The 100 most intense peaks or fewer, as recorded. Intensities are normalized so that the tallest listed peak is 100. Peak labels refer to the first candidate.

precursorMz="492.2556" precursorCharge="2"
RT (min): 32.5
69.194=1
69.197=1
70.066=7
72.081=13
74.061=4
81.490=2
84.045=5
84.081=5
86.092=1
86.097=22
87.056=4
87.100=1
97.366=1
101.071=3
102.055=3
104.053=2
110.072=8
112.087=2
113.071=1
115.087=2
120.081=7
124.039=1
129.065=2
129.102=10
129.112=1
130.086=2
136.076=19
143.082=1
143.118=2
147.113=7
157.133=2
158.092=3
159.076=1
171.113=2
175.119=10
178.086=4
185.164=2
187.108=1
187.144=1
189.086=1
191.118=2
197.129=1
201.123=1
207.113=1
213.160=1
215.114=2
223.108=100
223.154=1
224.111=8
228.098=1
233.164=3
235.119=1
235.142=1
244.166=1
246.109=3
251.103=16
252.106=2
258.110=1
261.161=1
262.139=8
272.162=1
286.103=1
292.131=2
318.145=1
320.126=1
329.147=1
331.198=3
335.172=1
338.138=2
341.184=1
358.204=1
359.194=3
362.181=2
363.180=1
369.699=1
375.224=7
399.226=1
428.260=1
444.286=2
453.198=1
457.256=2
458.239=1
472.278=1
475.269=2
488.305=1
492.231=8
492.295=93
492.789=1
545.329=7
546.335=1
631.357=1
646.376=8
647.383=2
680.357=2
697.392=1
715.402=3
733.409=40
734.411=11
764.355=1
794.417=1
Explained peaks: y(1) +K = 147.113, y(2) +D = 262.139, y(3) +L = 375.224, y(4) +L = 488.305, y(5) +G = 545.329, y(6) +T = 646.376, y(7) +S = 733.409, b(2) +SY = 251.103, b(3) +S = 338.138, y(1)-H2O = 129.102, y(1)-NH3 = 130.086, y(7)-H2O = 715.402, b(3)-H2O = 320.126, a(2) = 223.108, int GL-CO = 143.118, int TG = 159.076, int GL = 171.113, int ST = 189.086, int STG-H2O = 228.098, int STG = 246.109, int TGL = 272.162, int STGL = 359.194, int GLLD = 399.226, imm(T) = 74.061, imm(K-NH3) = 84.081, imm(L/I) = 86.097, imm(Y) = 136.076, imm(L/I) 13C = 87.100, a(2) 13C = 224.111, b(2) 13C = 252.106, y(5) 13C = 546.335, y(6) 13C = 647.383, y(7) 13C = 734.411
Peptide: SYSTGLLDK
Confidence: 99%
Other contenders: nothing close
Theoretical neutral mass: 982.4971 Da
Share of listed intensity explained: 56%
Bond coverage: 7 of 8
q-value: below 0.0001
From protein: 3-hydroxyacyl-CoA dehydrogenase (Pden_2871, A1B611)
Observed mass: 982.497 Da
Residues the ladder does not order: S1-Y2

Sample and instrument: Organism(s): Paracoccus denitrificans SD1. Sample details: material: cells. The protease used was trypsin. Mass spectrometer Orbitrap Exploris 480, fragmentation HCD.